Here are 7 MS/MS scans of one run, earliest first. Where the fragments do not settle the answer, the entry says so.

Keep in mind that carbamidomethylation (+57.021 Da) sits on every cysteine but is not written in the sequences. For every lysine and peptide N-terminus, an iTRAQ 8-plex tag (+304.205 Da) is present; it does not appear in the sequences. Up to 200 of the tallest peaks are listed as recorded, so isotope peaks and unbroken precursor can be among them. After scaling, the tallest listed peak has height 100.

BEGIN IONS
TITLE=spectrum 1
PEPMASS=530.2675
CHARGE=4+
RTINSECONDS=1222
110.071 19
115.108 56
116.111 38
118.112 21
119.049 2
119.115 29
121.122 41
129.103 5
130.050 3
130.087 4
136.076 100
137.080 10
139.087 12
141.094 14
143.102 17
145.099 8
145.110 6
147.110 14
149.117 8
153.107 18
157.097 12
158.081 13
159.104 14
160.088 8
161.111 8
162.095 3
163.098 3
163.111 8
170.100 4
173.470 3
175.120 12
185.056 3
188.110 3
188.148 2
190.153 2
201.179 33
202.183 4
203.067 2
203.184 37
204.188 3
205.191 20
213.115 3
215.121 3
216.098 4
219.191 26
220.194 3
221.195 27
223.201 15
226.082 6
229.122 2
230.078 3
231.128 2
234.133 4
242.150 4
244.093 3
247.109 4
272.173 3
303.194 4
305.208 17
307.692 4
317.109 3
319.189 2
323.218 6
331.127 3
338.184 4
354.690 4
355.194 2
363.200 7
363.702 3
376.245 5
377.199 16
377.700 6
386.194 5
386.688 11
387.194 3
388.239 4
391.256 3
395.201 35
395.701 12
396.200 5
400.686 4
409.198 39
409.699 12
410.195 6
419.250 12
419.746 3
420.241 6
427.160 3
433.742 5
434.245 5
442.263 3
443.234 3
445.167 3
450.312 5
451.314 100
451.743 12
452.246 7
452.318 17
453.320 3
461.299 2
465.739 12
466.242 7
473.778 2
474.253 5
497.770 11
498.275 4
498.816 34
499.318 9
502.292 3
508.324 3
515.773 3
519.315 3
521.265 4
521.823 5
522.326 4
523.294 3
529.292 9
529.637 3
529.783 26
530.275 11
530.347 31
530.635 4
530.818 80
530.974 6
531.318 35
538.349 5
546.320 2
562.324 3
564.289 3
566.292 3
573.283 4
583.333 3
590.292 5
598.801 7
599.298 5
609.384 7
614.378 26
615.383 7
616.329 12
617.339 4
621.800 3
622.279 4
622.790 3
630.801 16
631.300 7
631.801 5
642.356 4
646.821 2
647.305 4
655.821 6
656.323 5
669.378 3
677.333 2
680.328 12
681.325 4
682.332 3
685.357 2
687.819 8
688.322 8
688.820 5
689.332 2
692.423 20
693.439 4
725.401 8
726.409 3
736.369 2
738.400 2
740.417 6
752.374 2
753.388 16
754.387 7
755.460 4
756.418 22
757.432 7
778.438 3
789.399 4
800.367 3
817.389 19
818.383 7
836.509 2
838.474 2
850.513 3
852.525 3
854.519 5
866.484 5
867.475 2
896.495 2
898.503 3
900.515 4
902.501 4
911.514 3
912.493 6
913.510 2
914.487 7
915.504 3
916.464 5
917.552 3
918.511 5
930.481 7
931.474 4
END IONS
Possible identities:
1. NM[+15.9949]NHIQSDNEYK via the M+1 peak (secure, 98%)
Mods: oxidation on M2 | Calculated mass: 2116.0469 Da | Matched intensity: 38% | Backbone bonds with an ion: 10 of 11 | Observed mass: 2117.041 Da (M+1 peak)
Fragment assignments: 110.07 immonium H; 115.11 reporter ion; 116.11 reporter ion; 118.11 reporter ion; 119.12 reporter ion; 121.12 reporter ion; 136.08 immonium Y; 137.08 immonium Y 13C; 307.69 y2 2+; 317.11 internal SDN; 391.26 a1; 400.69 b4-NH3 2+; 409.20 b4 2+; 409.70 b4 2+ 13C; 419.25 b1; 445.17 internal QSDN; 451.31 y1; 452.32 y1 13C; 453.32 y1 13C2; 465.74 b5 2+; 466.24 internal HIQS; 502.29 b2-CH4SO; 566.29 b2; 573.28 b7 2+; 614.38 y2; 615.38 y2 13C; 616.33 b3-CH4SO; 622.28 b8-NH3 2+; 630.80 b8 2+; 631.30 b8 2+ 13C; 631.80 b8 2+ 13C2; 680.33 b3; 687.82 b9 2+; 688.32 b9 2+ 13C; 688.82 b9 2+ 13C2; 725.40 y3-H2O; 726.41 y3-H2O 13C; 753.39 b4-CH4SO; 754.39 b4-CH4SO 13C; 800.37 b4-NH3; 817.39 b4; 930.48 b5

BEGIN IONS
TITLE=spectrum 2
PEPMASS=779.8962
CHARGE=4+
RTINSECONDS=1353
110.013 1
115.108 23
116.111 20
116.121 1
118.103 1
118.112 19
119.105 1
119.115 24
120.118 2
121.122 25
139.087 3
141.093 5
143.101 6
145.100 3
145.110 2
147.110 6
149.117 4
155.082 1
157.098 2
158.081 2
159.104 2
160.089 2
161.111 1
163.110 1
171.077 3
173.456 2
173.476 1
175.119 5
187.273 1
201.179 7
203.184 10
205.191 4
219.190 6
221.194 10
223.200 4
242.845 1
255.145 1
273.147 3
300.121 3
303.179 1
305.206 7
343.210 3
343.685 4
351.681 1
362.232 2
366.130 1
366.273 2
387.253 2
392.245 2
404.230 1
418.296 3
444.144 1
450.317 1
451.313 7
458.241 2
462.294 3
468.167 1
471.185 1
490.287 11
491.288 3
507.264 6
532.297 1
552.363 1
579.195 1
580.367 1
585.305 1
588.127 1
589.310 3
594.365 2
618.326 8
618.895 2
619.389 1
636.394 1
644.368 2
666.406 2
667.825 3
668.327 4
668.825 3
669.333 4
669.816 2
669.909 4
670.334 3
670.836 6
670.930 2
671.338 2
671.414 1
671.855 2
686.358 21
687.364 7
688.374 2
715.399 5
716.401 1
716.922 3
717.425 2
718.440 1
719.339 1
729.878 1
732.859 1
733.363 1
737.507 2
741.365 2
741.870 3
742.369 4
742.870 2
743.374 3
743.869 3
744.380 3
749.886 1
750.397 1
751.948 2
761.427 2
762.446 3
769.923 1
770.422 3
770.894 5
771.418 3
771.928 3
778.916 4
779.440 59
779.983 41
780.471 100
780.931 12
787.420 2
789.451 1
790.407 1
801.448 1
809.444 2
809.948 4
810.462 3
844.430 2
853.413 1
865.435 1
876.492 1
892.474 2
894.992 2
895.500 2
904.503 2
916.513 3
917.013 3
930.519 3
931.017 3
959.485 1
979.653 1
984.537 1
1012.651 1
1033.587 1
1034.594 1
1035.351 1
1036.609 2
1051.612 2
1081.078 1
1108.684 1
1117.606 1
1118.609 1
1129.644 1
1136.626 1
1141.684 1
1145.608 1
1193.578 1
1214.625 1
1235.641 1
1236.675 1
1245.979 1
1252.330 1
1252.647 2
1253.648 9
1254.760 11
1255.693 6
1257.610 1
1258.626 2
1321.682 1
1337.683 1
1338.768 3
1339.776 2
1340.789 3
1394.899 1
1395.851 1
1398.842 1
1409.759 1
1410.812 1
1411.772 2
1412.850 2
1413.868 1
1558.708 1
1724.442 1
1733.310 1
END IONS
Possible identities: unassigned
Observed mass: 3115.556 Da

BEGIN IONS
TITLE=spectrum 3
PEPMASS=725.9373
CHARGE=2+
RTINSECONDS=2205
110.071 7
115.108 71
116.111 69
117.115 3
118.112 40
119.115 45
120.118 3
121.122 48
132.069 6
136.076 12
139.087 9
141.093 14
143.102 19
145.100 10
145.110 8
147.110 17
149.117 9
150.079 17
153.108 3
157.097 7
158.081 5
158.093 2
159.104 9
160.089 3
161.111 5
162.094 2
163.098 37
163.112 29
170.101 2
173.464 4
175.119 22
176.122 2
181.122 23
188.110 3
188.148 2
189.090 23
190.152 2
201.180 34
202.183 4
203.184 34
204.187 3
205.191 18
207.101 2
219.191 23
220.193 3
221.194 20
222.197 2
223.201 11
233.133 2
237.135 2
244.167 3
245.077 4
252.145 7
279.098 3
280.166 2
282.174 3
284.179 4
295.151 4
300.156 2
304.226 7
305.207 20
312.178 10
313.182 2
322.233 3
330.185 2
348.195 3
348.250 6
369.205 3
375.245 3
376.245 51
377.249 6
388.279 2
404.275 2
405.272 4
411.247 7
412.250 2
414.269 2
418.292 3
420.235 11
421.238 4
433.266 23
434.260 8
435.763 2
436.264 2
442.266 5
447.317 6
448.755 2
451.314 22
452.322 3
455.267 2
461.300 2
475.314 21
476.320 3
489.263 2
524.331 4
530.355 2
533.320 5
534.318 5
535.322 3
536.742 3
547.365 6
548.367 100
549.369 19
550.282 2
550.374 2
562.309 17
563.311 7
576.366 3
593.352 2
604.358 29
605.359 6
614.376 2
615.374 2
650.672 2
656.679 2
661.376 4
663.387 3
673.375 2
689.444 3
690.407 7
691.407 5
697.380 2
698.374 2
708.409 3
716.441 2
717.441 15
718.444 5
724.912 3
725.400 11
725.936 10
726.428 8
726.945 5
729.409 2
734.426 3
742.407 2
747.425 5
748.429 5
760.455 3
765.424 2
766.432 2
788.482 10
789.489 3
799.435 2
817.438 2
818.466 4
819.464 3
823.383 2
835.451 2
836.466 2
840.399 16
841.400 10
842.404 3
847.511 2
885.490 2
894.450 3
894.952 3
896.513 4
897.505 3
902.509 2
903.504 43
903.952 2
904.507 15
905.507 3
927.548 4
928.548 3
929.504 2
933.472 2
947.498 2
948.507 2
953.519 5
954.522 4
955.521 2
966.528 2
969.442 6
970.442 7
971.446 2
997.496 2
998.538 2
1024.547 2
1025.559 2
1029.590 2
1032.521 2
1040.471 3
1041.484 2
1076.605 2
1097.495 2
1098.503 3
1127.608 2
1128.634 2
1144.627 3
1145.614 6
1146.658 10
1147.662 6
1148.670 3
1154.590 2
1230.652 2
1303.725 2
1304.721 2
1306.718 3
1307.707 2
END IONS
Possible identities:
1. AVELADPK (secure, 99%)
Mods: only the fixed ones | Calculated mass: 1449.8653 Da | Precursor error: -3.6 ppm | Matched intensity: 43% | Backbone bonds with an ion: 7 of 7 | Observed mass: 1449.860 Da
Fragment assignments: 115.11 reporter ion; 116.11 reporter ion; 117.12 reporter ion; 118.11 reporter ion; 119.12 reporter ion; 120.12 reporter ion; 121.12 reporter ion; 305.21 cleaved tag; 348.25 a1; 376.25 b1; 377.25 b1 13C; 447.32 a2; 451.31 y1; 475.31 b2; 476.32 b2 13C; 530.36 y2-H2O; 548.37 y2; 549.37 y2 13C; 550.37 y2 13C2; 576.37 a3; 604.36 b3; 605.36 b3 13C; 663.39 y3; 689.44 a4; 717.44 b4; 718.44 b4 13C; 725.94 p 2+; 734.43 y4; 788.48 b5; 789.49 b5 13C; 847.51 y5; 885.49 b6-H2O; 903.50 b6; 904.51 b6 13C; 905.51 b6 13C2

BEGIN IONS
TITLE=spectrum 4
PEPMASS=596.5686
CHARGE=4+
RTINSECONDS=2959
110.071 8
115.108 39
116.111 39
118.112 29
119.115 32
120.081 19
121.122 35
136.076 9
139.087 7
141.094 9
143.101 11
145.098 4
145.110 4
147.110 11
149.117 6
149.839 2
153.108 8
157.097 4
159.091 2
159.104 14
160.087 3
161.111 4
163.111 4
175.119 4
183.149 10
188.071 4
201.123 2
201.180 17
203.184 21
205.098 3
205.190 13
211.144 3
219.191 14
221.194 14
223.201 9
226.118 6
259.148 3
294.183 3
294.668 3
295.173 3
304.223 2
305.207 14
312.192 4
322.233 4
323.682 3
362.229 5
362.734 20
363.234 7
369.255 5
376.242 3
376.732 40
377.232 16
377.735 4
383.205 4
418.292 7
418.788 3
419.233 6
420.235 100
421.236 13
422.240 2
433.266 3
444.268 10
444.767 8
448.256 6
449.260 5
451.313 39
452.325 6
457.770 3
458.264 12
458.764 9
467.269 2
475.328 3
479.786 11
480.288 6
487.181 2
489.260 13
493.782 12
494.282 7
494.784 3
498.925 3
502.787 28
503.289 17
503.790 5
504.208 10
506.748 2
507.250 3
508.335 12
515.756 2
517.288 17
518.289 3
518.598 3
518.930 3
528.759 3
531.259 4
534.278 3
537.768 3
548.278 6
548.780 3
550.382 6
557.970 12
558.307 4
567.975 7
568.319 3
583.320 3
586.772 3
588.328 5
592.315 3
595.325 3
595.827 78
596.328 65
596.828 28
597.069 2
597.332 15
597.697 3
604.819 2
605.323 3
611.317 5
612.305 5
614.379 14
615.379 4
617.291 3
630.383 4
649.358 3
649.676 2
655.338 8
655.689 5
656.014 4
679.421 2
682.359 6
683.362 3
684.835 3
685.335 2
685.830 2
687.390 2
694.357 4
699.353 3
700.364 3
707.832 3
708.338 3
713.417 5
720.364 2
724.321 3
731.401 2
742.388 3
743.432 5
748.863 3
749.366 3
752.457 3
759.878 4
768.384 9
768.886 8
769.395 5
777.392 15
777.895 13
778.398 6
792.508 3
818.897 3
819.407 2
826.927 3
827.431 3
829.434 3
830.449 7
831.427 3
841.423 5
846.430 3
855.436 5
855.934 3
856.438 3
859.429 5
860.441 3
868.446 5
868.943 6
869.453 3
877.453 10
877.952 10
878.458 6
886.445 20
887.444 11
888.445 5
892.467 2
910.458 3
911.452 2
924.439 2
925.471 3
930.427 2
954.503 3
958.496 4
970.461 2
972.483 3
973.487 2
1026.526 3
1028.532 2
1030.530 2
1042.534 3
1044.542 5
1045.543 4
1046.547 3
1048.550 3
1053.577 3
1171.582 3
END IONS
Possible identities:
1. DPITVPERPEDLEVK with a calcium ion in place of two protons (+37.947 Da); the site is not settled (probable, 90%)
Observed mass: 2382.245 Da
Fragment assignments: 115.11 reporter ion; 116.11 reporter ion; 118.11 reporter ion; 119.12 reporter ion; 121.12 reporter ion; 294.18 internal PIT-H2O; 312.19 internal PIT; 383.21 internal PER; 420.24 b1; 421.24 b1 13C; 422.24 b1 13C2; 451.31 y1; 517.29 b2; 518.29 b2 13C; 518.60 y10 3+; 518.93 y10 3+ 13C; 528.76 y6-H2O 2+; 537.77 y6 2+; 550.38 y2; 592.32 p-NH3 4+; 630.38 b3; 655.34 y14 3+; 679.42 y3; 713.42 b4-H2O; 720.36 y9-NH3 2+; 768.38 y10-H2O 2+; 768.89 y10-H2O 2+ 13C; 777.39 y10 2+; 777.90 y10 2+ 13C; 778.40 y10 2+ 13C2; 792.51 y4; 826.93 y11 2+; 827.43 y11 2+ 13C; 868.45 y12-H2O 2+; 868.94 y12-NH3 2+; 877.45 y12 2+; 877.95 y12 2+ 13C; 878.46 y12 2+ 13C2; 925.47 y13-NH3 2+; 1171.58 y7

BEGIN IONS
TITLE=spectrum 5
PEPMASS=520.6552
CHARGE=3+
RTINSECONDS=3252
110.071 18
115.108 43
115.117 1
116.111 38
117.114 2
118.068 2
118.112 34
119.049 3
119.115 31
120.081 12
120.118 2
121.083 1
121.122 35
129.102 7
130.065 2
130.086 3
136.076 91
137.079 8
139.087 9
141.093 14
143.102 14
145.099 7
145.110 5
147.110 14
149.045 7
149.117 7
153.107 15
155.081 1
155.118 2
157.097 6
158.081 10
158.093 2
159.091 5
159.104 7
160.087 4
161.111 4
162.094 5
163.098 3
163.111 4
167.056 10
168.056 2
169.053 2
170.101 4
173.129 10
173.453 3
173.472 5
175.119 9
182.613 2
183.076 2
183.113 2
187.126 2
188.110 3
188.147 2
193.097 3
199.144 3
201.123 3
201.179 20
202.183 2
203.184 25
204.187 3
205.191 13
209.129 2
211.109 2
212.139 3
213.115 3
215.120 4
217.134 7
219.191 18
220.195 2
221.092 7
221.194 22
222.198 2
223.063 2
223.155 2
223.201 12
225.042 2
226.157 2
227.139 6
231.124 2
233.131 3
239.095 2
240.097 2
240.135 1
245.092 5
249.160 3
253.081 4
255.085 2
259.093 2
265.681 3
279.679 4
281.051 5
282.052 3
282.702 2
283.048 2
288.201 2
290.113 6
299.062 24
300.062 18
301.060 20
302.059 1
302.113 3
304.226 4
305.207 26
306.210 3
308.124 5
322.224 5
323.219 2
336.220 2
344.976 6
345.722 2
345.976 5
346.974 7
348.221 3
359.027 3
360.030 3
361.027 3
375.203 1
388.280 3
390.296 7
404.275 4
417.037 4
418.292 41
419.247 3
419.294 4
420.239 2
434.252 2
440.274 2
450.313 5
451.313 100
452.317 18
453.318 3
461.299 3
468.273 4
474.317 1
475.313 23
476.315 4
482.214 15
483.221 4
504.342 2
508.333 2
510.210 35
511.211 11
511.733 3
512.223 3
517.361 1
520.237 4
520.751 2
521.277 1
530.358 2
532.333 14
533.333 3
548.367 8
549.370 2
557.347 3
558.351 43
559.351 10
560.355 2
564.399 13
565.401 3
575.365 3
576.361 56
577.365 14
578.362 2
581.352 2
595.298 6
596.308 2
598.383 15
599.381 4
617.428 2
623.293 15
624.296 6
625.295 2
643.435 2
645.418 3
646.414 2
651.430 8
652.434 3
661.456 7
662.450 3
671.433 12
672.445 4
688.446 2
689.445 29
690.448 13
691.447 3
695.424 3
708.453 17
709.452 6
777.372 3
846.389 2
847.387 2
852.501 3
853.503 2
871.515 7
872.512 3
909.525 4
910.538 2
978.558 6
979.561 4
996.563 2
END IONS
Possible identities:
1. IGTIYGSLK (secure, 99%)
Mods: only the fixed ones | Calculated mass: 1558.9544 Da | Precursor error: -6.8 ppm | Matched intensity: 52% | Backbone bonds with an ion: 8 of 8 | Observed mass: 1558.944 Da
Fragment assignments: 115.11 reporter ion; 115.12 reporter ion; 116.11 reporter ion; 117.11 reporter ion; 118.11 reporter ion; 119.12 reporter ion; 120.12 reporter ion; 121.12 reporter ion; 136.08 immonium Y; 137.08 immonium Y 13C; 173.13 internal SL-CO; 183.11 internal SL-H2O; 193.10 internal YG-CO; 201.12 internal SL; 221.09 internal YG; 226.16 y1 2+; 282.70 y2 2+; 290.11 internal YGS-H2O; 305.21 cleaved tag; 306.21 cleaved tag 13C; 308.12 internal YGS; 345.72 y4-H2O 2+; 390.30 a1; 418.29 b1; 419.29 b1 13C; 451.31 y1; 452.32 y1 13C; 453.32 y1 13C2; 475.31 b2; 476.32 b2 13C; 548.37 a3; 549.37 a3 13C; 558.35 b3-H2O; 559.35 b3-H2O 13C; 560.36 b3-H2O 13C2; 564.40 y2; 565.40 y2 13C; 576.36 b3; 577.37 b3 13C; 651.43 y3; 652.43 y3 13C; 671.43 b4-H2O; 689.45 b4; 690.45 b4 13C; 691.45 b4 13C2; 708.45 y4; 709.45 y4 13C; 852.50 b5; 853.50 b5 13C; 871.52 y5; 872.51 y5 13C; 909.53 b6; 978.56 b7-H2O; 979.56 b7-H2O 13C; 996.56 b7

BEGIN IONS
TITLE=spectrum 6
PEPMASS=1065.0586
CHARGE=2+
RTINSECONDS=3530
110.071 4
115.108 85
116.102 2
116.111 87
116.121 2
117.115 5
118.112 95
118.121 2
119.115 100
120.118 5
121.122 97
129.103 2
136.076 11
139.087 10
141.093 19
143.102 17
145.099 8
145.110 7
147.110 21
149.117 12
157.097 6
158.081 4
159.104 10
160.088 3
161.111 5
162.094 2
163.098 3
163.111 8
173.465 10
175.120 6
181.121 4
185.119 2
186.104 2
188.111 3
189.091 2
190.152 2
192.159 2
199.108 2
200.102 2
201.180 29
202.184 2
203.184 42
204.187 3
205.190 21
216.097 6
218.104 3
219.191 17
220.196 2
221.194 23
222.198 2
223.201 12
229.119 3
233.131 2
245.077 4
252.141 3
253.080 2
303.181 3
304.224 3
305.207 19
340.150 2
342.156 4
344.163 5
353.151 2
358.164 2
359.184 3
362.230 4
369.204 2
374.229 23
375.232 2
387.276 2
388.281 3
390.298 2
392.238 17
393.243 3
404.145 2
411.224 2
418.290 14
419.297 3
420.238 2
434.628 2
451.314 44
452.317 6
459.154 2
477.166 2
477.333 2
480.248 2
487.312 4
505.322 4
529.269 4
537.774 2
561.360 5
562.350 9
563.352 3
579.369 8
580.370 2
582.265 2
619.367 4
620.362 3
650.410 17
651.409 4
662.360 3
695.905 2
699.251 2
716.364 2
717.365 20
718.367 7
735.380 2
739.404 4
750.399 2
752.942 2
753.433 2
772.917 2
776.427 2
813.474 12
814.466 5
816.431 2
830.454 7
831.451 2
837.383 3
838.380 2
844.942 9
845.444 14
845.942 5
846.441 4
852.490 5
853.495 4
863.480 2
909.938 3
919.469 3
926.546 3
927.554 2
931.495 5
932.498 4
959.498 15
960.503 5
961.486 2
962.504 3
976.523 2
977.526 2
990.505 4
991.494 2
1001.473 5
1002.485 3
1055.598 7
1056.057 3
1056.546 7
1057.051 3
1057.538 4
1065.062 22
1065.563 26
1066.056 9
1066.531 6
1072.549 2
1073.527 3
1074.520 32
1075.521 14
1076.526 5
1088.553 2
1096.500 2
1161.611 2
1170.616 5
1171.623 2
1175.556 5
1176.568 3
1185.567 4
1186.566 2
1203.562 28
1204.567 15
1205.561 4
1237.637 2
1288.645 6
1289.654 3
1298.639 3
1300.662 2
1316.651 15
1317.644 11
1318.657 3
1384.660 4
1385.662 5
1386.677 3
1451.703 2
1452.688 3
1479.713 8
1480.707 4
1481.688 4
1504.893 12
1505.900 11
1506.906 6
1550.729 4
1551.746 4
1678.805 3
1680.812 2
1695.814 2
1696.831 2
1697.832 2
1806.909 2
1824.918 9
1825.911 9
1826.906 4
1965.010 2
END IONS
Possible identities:
1. SIDD[-18.0106]LEDELYAQK (favoured, 75%)
2. SID[-18.0106]DLEDELYAQK (outside chance, 10%)
The site of the modification is ambiguous.
Observed mass: 2128.103 Da
Fragment assignments for the leading candidate: 115.11 reporter ion; 116.10 reporter ion; 116.11 reporter ion; 116.12 reporter ion; 117.12 reporter ion; 118.11 reporter ion; 118.12 reporter ion; 119.12 reporter ion; 120.12 reporter ion; 121.12 reporter ion; 136.08 immonium Y; 340.15 internal D[-18.0106]LE; 392.24 b1; 393.24 b1 13C; 451.31 y1; 452.32 y1 13C; 477.33 a2; 487.31 b2-H2O; 505.32 b2; 561.36 y2-H2O; 562.35 y2-NH3; 563.35 y2-NH3 13C; 579.37 y2; 580.37 y2 13C; 620.36 b3; 650.41 y3; 651.41 y3 13C; 717.37 b4; 718.37 b4 13C; 813.47 y4; 830.45 b5; 831.45 b5 13C; 926.55 y5; 927.55 y5 13C; 931.50 a6; 932.50 a6 13C; 959.50 b6; 960.50 b6 13C; 1055.60 y6; 1056.06 p-H2O 2+; 1056.55 p-NH3 2+; 1057.05 p-NH3 2+ 13C; 1065.06 p 2+; 1065.56 p 2+ 13C; 1066.06 p 2+ 13C2; 1074.52 b7; 1075.52 b7 13C; 1076.53 b7 13C2; 1170.62 y7; 1171.62 y7 13C; 1185.57 b8-H2O; 1186.57 b8-H2O 13C; 1203.56 b8; 1204.57 b8 13C; 1205.56 b8 13C2; 1288.65 a9; 1289.65 a9 13C; 1298.64 b9-H2O; 1316.65 b9; 1317.64 b9 13C; 1318.66 b9 13C2; 1451.70 a10; 1479.71 b10; 1480.71 b10 13C; 1550.73 b11; 1551.75 b11 13C; 1678.81 b12

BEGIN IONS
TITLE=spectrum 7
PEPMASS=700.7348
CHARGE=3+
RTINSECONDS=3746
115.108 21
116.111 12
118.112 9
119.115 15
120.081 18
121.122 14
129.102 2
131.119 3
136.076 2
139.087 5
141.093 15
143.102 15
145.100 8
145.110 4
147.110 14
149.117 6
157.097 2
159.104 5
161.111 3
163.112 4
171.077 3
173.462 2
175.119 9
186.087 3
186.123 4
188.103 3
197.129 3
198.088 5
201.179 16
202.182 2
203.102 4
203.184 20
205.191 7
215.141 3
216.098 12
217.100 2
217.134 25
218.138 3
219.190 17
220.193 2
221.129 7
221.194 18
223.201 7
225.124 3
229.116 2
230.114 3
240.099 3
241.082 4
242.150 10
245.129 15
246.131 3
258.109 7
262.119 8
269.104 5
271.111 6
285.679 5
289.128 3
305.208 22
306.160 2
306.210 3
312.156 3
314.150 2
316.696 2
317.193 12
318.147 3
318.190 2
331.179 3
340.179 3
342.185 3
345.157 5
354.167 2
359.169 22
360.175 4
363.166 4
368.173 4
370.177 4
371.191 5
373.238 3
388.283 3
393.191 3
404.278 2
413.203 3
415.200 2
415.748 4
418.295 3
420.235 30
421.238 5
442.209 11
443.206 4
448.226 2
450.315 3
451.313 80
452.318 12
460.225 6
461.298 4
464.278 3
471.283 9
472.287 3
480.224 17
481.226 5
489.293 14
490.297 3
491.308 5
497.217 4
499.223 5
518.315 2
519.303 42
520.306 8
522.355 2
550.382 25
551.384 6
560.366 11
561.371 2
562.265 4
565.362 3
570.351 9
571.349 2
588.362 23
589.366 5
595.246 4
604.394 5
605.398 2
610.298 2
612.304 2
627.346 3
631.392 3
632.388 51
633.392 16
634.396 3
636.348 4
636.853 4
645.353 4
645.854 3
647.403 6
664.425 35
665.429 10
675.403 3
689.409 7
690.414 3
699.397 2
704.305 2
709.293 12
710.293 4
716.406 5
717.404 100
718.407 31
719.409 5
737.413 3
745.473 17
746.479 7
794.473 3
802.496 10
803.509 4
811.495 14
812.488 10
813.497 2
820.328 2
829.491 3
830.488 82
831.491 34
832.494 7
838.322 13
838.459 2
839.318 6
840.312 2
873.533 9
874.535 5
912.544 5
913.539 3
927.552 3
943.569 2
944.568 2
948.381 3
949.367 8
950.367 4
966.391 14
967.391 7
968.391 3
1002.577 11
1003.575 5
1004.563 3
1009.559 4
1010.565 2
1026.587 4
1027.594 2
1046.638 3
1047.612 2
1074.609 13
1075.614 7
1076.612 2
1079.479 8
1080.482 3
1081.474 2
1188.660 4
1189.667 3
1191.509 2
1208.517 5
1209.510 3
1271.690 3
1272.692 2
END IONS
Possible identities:
1. PSVELPFNTFNVK (secure, 99%)
Mods: only the fixed ones | Calculated mass: 2099.1876 Da | Precursor error: -2.4 ppm | Matched intensity: 44% | Backbone bonds with an ion: 11 of 12 | Observed mass: 2099.183 Da
Fragment assignments: 115.11 reporter ion; 116.11 reporter ion; 118.11 reporter ion; 119.12 reporter ion; 121.12 reporter ion; 359.17 internal PFN; 360.18 internal PFN 13C; 363.17 internal FNT; 451.31 y1; 452.32 y1 13C; 461.30 a2; 471.28 b2-H2O; 472.29 b2-H2O 13C; 489.29 b2; 490.30 b2 13C; 550.38 y2; 551.38 y2 13C; 560.37 a3; 561.37 a3 13C; 570.35 b3-H2O; 588.36 b3; 589.37 b3 13C; 627.35 y8-NH3 2+; 647.40 y3-NH3; 664.43 y3; 665.43 y3 13C; 689.41 a4; 690.41 a4 13C; 717.40 b4; 718.41 b4 13C; 719.41 b4 13C2; 794.47 y4-NH3; 802.50 a5; 811.50 y4; 812.49 b5-H2O; 813.50 b5-H2O 13C; 830.49 b5; 831.49 b5 13C; 832.49 b5 13C2; 912.54 y5; 913.54 y5 13C; 927.55 b6; 1009.56 y6-NH3; 1010.57 y6-NH3 13C; 1026.59 y6; 1027.59 y6 13C; 1074.61 b7; 1075.61 b7 13C; 1076.61 b7 13C2; 1188.66 b8; 1189.67 b8 13C; 1271.69 b9-H2O; 1272.69 b9-H2O 13C

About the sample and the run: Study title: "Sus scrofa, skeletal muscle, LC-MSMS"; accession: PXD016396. The sample analysed here came from Sus scrofa domesticus. Sample details: run type: fraction series; strain: Duroc x Landrace x Large White crossbred; material: longissimus dorsi skeletal muscle; multiplexed diets: control (1.31% lysine), lysine deficiency (0.83% lysine), lysine rescue, pooled reference; fraction: 8. For digestion, trypsin was used. These are HCD spectra acquired on Orbitrap Fusion.